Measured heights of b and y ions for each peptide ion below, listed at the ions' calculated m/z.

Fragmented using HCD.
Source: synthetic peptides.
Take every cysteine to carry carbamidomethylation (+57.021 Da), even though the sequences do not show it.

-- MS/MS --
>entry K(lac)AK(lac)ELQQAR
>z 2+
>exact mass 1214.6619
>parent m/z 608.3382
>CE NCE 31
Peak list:
m=175.119;h=19 y1,
m=246.156;h=16 y2,
m=272.160;h=36 b2,
m=374.215;h=21 y3,
m=421.735;h=1 b6²⁺,
m=472.277;h=50 b3,
m=485.764;h=1 b7²⁺,
m=502.273;h=36 y4,
m=508.280;h=3 y8²⁺,
m=521.282;h=1 b8²⁺,
m=601.319;h=11 b4,
m=615.357;h=44 y5,
m=714.403;h=3 b5,
m=744.400;h=68 y6,
m=842.462;h=2 b6,
m=944.516;h=100 y7,
m=970.520;h=2 b7,
m=1015.553;h=50 y8,
m=1041.557;h=1 b8

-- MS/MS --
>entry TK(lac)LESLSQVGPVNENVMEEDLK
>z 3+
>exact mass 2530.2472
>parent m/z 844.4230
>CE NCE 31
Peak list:
m=147.113;h=77 y1,
m=260.197;h=54 y2,
m=302.171;h=71 b2,
m=316.169;h=63 b5²⁺,
m=372.711;h=3 b6²⁺,
m=375.224;h=43 y3,
m=415.255;h=100 b3,
m=416.227;h=10 b7²⁺,
m=504.266;h=53 y4,
m=544.298;h=12 b4,
m=631.330;h=50 b5,
m=633.309;h=70 y5,
m=656.361;h=6 b12²⁺,
m=660.311;h=4 y11²⁺,
m=708.837;h=35 y12²⁺,
m=744.414;h=45 b6,
m=764.349;h=76 y6,
m=863.418;h=28 y7,
m=959.504;h=13 b8,
m=994.486;h=5 y18²⁺,
m=1014.501;h=30 b18²⁺,
m=1058.573;h=11 b9,
m=1115.594;h=23 b10,
m=1212.647;h=2 b11,
m=1220.546;h=32 y10,
m=1319.615;h=3 y11,
m=1473.689;h=17 y13

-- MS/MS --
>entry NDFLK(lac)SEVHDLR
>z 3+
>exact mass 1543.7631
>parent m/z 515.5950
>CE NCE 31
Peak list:
m=175.119;h=35 y1,
m=230.077;h=65 b2,
m=270.648;h=13 y4²⁺,
m=288.203;h=100 y2,
m=320.182;h=10 y5²⁺,
m=377.146;h=26 b3,
m=384.704;h=2 y6²⁺,
m=403.230;h=19 y3,
m=428.220;h=28 y7²⁺,
m=528.278;h=81 y8²⁺,
m=540.289;h=40 y4,
m=584.820;h=48 y9²⁺,
m=639.357;h=24 y5,
m=658.354;h=22 y10²⁺,
m=685.833;h=2 b11²⁺,
m=690.346;h=13 b5,
m=715.867;h=6 y11²⁺,
m=768.400;h=22 y6,
m=777.378;h=11 b6,
m=855.432;h=81 y7,
m=906.420;h=1 b7,
m=1055.548;h=24 y8,
m=1168.632;h=2 y9

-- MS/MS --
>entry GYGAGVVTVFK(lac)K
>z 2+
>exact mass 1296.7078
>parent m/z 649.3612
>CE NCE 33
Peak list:
m=147.113;h=20 y1,
m=221.092;h=52 b2,
m=278.114;h=94 b3,
m=347.229;h=65 y2,
m=349.151;h=8 b4,
m=397.245;h=2 y6²⁺,
m=406.172;h=8 b5,
m=494.297;h=74 y3,
m=505.241;h=7 b6,
m=576.308;h=4 b11²⁺,
m=593.366;h=28 y4,
m=694.413;h=73 y5,
m=793.482;h=100 y6,
m=892.550;h=17 y7,
m=949.572;h=74 y8,
m=1020.609;h=13 y9,
m=1077.630;h=44 y10

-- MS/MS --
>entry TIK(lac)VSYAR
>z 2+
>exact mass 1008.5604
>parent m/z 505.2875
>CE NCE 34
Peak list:
m=175.119;h=9 y1,
m=215.139;h=8 b2,
m=246.156;h=2 y2,
m=398.222;h=5 y6²⁺,
m=409.219;h=4 y3,
m=415.255;h=8 b3,
m=454.764;h=1 y7²⁺,
m=496.251;h=39 y4,
m=595.320;h=51 y5,
m=795.436;h=100 y6,
m=908.520;h=2 y7

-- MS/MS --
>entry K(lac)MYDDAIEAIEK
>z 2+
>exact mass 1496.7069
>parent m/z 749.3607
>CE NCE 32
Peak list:
m=147.113;h=41 y1,
m=332.164;h=39 b2,
m=387.224;h=100 y7²⁺,
m=389.239;h=10 y3,
m=460.277;h=37 y4,
m=495.227;h=10 b3,
m=589.319;h=17 y5,
m=610.254;h=7 b4,
m=702.403;h=7 y6,
m=725.281;h=8 b5,
m=773.440;h=15 y7,
m=796.318;h=3 b6,
m=888.467;h=15 y8,
m=1003.494;h=16 y9,
m=1166.558;h=59 y10,
m=1297.598;h=16 y11